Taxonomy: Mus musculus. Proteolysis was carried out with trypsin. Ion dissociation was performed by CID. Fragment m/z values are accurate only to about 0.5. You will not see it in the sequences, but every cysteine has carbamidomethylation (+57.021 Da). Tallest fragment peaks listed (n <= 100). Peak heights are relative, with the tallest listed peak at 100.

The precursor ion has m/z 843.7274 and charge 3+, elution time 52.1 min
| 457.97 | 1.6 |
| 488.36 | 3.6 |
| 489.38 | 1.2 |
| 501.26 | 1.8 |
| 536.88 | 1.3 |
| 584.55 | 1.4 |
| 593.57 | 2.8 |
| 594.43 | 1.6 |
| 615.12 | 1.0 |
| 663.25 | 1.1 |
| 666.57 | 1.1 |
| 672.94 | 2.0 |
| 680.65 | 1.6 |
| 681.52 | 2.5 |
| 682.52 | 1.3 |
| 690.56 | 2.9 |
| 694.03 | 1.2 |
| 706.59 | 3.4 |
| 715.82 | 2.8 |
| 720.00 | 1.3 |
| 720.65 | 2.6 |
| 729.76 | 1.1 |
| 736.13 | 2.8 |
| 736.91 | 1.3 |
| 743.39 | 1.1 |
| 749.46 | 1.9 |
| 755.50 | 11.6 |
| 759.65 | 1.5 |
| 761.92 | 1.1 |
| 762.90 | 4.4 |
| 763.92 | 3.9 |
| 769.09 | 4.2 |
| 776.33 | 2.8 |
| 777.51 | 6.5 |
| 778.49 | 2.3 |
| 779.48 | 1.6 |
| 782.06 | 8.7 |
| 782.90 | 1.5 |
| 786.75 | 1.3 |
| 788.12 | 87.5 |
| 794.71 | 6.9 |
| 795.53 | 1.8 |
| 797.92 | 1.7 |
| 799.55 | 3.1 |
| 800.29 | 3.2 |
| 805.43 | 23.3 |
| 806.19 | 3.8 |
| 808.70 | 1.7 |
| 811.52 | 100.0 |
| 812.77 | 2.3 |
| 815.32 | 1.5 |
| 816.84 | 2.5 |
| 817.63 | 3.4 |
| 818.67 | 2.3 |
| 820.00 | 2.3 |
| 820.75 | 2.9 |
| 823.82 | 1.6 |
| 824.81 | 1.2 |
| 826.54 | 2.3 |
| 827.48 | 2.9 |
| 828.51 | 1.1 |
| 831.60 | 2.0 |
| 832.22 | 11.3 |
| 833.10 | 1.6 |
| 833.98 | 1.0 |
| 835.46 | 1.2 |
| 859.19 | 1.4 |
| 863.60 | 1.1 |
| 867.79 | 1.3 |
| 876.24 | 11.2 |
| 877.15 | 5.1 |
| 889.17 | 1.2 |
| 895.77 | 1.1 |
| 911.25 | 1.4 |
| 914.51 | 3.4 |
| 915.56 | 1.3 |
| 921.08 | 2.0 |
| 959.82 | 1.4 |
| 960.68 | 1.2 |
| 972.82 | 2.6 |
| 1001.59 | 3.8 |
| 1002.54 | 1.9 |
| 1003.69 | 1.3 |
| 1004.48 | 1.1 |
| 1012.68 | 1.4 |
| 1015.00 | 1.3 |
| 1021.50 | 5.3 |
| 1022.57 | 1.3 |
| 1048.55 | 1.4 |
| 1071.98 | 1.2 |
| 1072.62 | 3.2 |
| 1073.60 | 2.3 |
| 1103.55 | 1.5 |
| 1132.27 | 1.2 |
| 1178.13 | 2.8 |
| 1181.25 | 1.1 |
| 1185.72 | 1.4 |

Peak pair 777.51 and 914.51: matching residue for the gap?
Measured gap 137.00 versus residue mass 137.06: a match to histidine (H).

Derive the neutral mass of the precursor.
From (m/z − 1.00728) × 3 we get 2528.160 Da.

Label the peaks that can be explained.
y_4	488.36
y_4 isotope	489.38
y_11++	593.57
y_6	690.56
y_13++	706.59
b_14-H3PO4++	715.82
y_7	777.51
y_21-H2O+++ or y_21-NH3+++	782.06
y_21+++	788.12
parent-H3PO4+++	811.52
y_15++	827.48
y_16++ or b_8	876.24
y_8	914.51
y_8 isotope	915.56
y_9	1001.59
y_9 isotope	1002.54
b_19++	1021.50
b_22++	1178.13

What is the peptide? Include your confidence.
APGEQES[+79.9663]PKNPEIASHSSDSLLR (confidence 0.99)

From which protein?
Cardiac-enriched FHL2-interacting protein (CEFIP, D3Z1D3), residues 215 to 237.

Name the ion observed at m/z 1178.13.
m/z: 1178.13 | Ion: b_22++ | Description: the first 22 residues (APGEQESPKNPEIASHSSDSLL), charge 2+